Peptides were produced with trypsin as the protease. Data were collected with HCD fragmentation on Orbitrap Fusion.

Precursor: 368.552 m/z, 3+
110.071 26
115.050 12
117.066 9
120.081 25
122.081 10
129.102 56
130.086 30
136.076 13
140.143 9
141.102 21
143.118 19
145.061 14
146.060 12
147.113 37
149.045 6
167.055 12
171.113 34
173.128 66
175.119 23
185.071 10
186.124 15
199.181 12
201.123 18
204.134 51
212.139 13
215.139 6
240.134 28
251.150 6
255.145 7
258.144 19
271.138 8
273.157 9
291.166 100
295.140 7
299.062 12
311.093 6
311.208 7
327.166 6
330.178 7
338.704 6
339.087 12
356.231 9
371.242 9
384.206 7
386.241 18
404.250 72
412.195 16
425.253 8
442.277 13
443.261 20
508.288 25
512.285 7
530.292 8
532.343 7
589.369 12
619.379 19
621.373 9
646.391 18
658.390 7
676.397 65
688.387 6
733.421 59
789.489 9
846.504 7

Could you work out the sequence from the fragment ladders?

The precursor ion (m/z 368.552, charge 3+) has a neutral mass of 1102.634 Da.

y series, C-terminal end first, starting from the mass of water plus a proton (19.018):
y1 147.113: +128.095 = K
y2 204.134: +57.021 = G
y3 291.166: +87.032 = S
y4 404.250: +113.084 = L/I
y? 646.391: +242.141 = a gap that could be E + L/I, or K + N
y? 733.421: +87.030 = S
y? 846.504: +113.083 = L/I
From: last y ion; to: whole peptide (MH+); difference: 257.14 = a gap that could be E + K, or R + T

b ions, from the N-terminus, starting at a proton (1.007):
b2 171.113: +170.106 = a gap that could be A + V, or G + L/I
b3 258.144: +87.031 = S

The steps fix {170.106}SLS{242.141}LSGK, where a mass stands for residues that they leave open. Leu and Ile weigh the same, so both are written L.

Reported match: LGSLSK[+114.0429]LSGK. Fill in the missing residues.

- LG: calculated 170.106, observed 170.106
- K[+114.0429]: calculated 242.138, observed 242.141
Calculated mass 1102.635 Da; observed 1102.634 Da.

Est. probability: 99%
Explained peaks: 147.11 y1 | 204.13 y2 | 291.17 y3 | 404.25 y4 | 646.39 y5 | 733.42 y6 | 846.50 y7 | 171.11 b2 | 258.14 b3 | 129.10 y1-18 | 130.09 y1-17 | 186.12 y2-18 | 273.16 y3-18 | 386.24 y4-18 | 240.13 b3-18 | 143.12 a2 | 117.07 int GS-28 | 145.06 int GS | 173.13 int SL-28 | 201.12 int SL | 330.18 int SK[+114.0429] | 356.23 int K[+114.0429]L | 425.25 int LSK[+114.0429]-18 | 443.26 int LSK[+114.0429] | 530.29 int SLSK[+114.0429]